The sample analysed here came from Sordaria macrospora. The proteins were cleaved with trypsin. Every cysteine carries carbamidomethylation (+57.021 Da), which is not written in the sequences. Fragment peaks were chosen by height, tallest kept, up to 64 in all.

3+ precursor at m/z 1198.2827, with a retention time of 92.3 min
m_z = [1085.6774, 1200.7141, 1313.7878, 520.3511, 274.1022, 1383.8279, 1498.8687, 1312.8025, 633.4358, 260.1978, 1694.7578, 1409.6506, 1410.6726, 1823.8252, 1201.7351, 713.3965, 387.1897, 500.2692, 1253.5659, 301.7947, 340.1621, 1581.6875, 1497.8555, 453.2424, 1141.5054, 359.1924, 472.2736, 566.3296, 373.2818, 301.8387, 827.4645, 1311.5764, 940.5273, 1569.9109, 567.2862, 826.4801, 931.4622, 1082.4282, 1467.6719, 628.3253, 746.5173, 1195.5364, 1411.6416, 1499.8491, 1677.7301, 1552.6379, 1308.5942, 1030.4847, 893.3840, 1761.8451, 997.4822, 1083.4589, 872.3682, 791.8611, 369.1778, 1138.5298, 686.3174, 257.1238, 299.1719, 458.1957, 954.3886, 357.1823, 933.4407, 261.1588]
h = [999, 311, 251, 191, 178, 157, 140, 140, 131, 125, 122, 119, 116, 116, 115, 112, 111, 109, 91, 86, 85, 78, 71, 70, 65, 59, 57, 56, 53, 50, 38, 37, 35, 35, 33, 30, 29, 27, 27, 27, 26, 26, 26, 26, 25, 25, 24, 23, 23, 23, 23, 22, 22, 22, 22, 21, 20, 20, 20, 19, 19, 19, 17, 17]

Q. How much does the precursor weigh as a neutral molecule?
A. The m/z less the proton mass (1.00728), all multiplied by 3, is 3591.826 Da.

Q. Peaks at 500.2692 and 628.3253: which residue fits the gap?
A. The observed gap, 128.0561, agrees with the residue mass of glutamine (Q), 128.0586.

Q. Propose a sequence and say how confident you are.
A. {"TGDLIQTSAHNDGVGDIENSANALNPNQIIFILK": "very high, 99%"}

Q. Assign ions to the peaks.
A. 257.1238: int. ANA | 260.1978: y2 | 261.1588: int. IF | 274.1022: b3 | 299.1719: int. NAL | 340.1621: int. PNQ | 359.1924: a4 | 369.1778: b4-H2O | 373.2818: y3 | 387.1897: b4 | 453.2424: int. PNQI | 472.2736: a5 | 500.2692: b5 | 520.3511: y4 | 566.3296: int. PNQII | 628.3253: b6 | 633.4358: y5 | 713.3965: int. PNQIIF | 746.5173: y6 | 1085.6774: y9 | 1138.5298: b11 | 1253.5659: b12 | 1312.8025: y11 | 1383.8279: y12 | 1409.6506: b14 | 1497.8555: y13 | 1581.6875: b16 | 1823.8252: b18